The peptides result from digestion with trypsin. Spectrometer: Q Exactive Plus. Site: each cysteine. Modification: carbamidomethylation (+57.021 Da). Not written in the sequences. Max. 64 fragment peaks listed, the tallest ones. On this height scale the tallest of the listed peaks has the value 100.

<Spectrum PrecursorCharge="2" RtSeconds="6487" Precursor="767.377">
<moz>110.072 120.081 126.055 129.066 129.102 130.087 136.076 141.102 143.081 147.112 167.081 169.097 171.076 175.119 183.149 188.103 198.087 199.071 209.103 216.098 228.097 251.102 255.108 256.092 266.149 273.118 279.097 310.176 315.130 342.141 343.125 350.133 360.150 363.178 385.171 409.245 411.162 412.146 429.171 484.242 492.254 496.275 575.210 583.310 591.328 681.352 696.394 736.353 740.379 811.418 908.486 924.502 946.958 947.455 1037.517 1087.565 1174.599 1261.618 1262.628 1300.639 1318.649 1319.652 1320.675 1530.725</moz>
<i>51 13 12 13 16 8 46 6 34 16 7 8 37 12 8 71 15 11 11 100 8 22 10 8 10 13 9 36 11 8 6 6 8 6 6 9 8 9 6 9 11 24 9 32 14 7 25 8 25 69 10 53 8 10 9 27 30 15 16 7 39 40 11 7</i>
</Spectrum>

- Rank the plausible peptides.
  NTGSSYIDLSSVYK - very high, 99%

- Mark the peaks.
  129.102: y1-H2O
130.087: y1-NH3
136.076: Y immonium
147.112: y1
188.103: a2
198.087: b2-H2O
199.071: b2-NH3
216.098: b2
251.102: internal-SY
255.108: b3-H2O
256.092: b3-NH3
273.118: b3
310.176: y2
342.141: b4-H2O
343.125: b4-NH3
360.150: b4
409.245: y3
429.171: b5-H2O
496.275: y4
583.310: y5
696.394: y6
811.418: y7
924.502: y8
1087.565: y9
1174.599: y10
1261.618: y11
1262.628: y11 13C
1300.639: y12-H2O
1318.649: y12
1319.652: y12 13C

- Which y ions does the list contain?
  y1, y2, y3, y4, y5, y6, y7, y8, y9, y10, y11 and y12.

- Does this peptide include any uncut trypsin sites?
  No missed cleavages.

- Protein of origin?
  Uncharacterized protein (5578439, A0A1S4EW32), residues 330 to 343 (shared; other genes: 1).

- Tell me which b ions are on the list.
  b2, b3 and b4.